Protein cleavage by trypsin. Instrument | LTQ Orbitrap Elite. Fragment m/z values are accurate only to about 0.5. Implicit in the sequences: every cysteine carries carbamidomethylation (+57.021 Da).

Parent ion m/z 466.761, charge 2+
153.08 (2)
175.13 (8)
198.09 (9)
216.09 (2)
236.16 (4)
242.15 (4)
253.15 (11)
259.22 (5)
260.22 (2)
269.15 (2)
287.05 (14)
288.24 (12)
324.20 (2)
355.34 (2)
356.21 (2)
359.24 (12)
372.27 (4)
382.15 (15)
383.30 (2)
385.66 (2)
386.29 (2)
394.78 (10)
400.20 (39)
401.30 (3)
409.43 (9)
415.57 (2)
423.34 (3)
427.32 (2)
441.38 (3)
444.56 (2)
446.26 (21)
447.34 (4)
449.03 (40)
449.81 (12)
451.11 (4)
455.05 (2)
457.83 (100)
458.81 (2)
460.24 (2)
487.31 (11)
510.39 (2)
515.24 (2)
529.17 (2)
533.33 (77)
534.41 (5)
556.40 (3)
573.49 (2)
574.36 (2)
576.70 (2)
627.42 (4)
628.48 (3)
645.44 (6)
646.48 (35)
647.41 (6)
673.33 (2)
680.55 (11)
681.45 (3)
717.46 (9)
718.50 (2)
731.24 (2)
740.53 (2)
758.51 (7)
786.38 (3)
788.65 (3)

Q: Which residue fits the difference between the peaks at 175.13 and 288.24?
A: Peak-to-peak difference 113.11; matches leucine or isoleucine (L/I), residue mass 113.08.

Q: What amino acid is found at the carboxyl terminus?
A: Residue: arginine (R).

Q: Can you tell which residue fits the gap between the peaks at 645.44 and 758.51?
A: The spacing comes out at 113.07. That corresponds to leucine or isoleucine (L/I), residue mass 113.08.

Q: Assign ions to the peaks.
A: {"175.13": "y1 +R", "288.24": "y2 +I", "359.24": "y3 +A", "446.26": "y4 +S", "533.33": "y5 +S", "646.48": "y6 +L", "717.46": "y7 +A", "394.78": "y8²⁺ +A", "287.05": "b4", "400.20": "b5 +L", "487.31": "b6 +S", "574.36": "b7 +S", "645.44": "b8 +A", "758.51": "b9 +I", "515.24": "y5-H2O", "198.09": "b3-H2O", "269.15": "b4-H2O", "382.15": "b5-H2O", "556.40": "b7-H2O", "627.42": "b8-H2O", "259.22": "a4", "372.27": "a5", "457.83": "precursor-H2O²⁺", "383.30": "b5-H2O iso1", "401.30": "b5 iso1", "447.34": "y4 iso1", "534.41": "y5 iso1", "647.41": "y6 iso1", "718.50": "y7 iso1"}

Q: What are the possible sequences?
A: GSAALSSAIR
Match confidence: very strong, 99%